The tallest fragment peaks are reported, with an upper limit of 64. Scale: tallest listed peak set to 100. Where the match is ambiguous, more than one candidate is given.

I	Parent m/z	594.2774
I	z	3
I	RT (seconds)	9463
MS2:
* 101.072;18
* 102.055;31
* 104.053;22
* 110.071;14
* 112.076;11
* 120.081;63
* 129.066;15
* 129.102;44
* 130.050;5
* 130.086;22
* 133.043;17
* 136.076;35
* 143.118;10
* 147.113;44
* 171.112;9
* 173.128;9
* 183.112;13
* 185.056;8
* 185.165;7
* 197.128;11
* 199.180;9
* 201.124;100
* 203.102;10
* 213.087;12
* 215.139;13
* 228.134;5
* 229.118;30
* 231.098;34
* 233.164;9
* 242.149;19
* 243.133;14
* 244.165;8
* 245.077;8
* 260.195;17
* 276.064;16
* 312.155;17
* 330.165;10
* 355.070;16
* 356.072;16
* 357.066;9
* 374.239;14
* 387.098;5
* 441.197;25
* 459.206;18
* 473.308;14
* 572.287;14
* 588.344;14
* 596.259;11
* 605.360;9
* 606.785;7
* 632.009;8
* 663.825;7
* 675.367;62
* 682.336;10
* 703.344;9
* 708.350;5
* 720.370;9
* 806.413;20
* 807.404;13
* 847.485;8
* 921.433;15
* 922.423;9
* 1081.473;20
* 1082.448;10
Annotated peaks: 147.113: y(1), 260.195: y(2), 374.239: y(3), 473.308: y(4), 675.367: y(6), 806.413: y(7), 921.433: y(8), 1081.473: y(9), 229.118: b(2), 330.165: b(3), 459.206: b(4), 572.287: b(5), 129.102: y(1)-H2O, 130.086: y(1)-NH3, 596.259: y(10)-H2O++, 312.155: b(3)-H2O, 441.197: b(4)-H2O, 682.336: b(6)-H2O, 201.124: a(2), 197.128: int. LT-H2O, 203.102: int. TE-CO, 213.087: int. TE-H2O, 215.139: int. LT, 228.134: int. NL, 231.098: int. TE, 242.149: int. IQ, 243.133: int. EI, 276.064: int. C[+57.0215]D, 101.072: imm(Q), 102.055: imm(E), 104.053: imm(M), 133.043: imm(C(cam))
Proposed peptide: DLTEIQC[+57.0215]DMSDVNLK - very strong, 99%
Molecular formula: C72H121N19O29S2 | Theoretical neutral mass: 1779.8019 Da | Organism: Homo sapiens | Neutral mass: 1779.810 Da | Residues whose order the peaks leave open: D1-L2, S10-D11

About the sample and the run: The sample analysed here came from Homo sapiens. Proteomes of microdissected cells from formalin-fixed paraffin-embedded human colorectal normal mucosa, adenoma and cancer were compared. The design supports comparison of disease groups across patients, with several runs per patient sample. Sample conditions: material: colorectal tissue, microdissected cells (FFPE); clinical group: adenoma. The protease here was trypsin. The technique used to fragment the peptides was HCD.